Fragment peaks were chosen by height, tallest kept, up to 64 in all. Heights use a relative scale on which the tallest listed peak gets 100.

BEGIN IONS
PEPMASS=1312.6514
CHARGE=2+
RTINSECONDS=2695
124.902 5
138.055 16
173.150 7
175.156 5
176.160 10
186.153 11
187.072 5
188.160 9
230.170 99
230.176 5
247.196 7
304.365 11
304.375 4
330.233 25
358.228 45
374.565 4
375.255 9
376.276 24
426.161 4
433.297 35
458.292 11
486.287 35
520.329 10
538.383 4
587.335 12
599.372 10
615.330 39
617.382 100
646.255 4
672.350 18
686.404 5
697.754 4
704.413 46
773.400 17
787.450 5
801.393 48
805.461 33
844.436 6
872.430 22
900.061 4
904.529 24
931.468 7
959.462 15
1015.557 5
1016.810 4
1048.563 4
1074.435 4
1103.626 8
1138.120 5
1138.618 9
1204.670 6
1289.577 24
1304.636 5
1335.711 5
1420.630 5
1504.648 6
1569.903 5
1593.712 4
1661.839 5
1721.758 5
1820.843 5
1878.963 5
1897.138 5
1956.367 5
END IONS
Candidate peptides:
* [TMT6plex]-QQEGEASSQDMTAQVTSPSGK[TMT6plex] [0.99]
Modified residues: a TMT 6/10/11-plex tag on the N-terminus and a TMT 6/10/11-plex tag on K21
Mass error: +3.1 ppm
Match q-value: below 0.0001
Protein: Filamin-C (FLNC, Q14315)
Taxon: Homo sapiens
Assignments: 187.072 int(EG), 230.170 cleaved tag, 330.233 a1, 358.228 b1, 376.276 y1, 433.297 y2, 458.292 a2, 486.287 b2, 520.329 y3, 587.335 a3, 599.372 y4-H2O, 615.330 b3, 617.382 y4, 672.350 b4, 686.404 y5-H2O, 704.413 y5, 773.400 a5, 787.450 y6-H2O, 801.393 b5, 805.461 y6, 844.436 a6, 872.430 b6, 904.529 y7, 931.468 a7, 959.462 b7, 1015.557 y8-NH3, 1103.626 y9, 1204.670 y10, 1289.577 b10, 1335.711 y11, 1420.630 b11, 1504.648 b12-NH3

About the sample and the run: The sample was taken from Homo sapiens. Sample conditions: run type: fraction series; material: cells; fraction: 2. The protease here was trypsin. Instrument used: Q Exactive HF. Fragmentation used: HCD.